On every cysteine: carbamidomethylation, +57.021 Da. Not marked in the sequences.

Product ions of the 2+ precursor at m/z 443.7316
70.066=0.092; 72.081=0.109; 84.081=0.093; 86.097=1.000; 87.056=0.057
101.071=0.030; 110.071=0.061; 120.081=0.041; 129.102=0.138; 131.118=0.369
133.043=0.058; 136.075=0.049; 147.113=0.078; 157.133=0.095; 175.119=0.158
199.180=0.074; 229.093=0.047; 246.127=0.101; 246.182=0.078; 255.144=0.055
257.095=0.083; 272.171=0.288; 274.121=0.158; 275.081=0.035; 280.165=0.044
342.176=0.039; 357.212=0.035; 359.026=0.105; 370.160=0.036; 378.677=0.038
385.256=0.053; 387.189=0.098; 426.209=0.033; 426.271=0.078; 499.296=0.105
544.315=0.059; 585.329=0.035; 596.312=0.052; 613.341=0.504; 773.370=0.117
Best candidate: LCNNLPR, probability 99%
Elemental formula: C36H63N13O11S; Mass error: -0.5 ppm; Residues whose order the peaks leave open: none
Peaks accounted for: 175.119 [y1] | 272.171 [y2] | 385.256 [y3] | 499.296 [y4] | 613.341 [y5] | 773.370 [y6] | 387.189 [y6++] | 274.121 [b2] | 255.144 [y2-NH3] | 596.312 [y5-NH3] | 378.677 [y6-NH3++] | 246.127 [a2] | 229.093 [NN internal] | 275.081 [CN internal] | 342.176 [NNL internal] | 70.066 [P immonium] | 86.097 [L/I immonium] | 87.056 [N immonium] | 133.043 [C(cam) immonium]

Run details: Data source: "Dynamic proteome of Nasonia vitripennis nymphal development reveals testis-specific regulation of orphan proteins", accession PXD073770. Taxon: Nasonia vitripennis. Digested with trypsin. These spectra were measured on Q Exactive HF.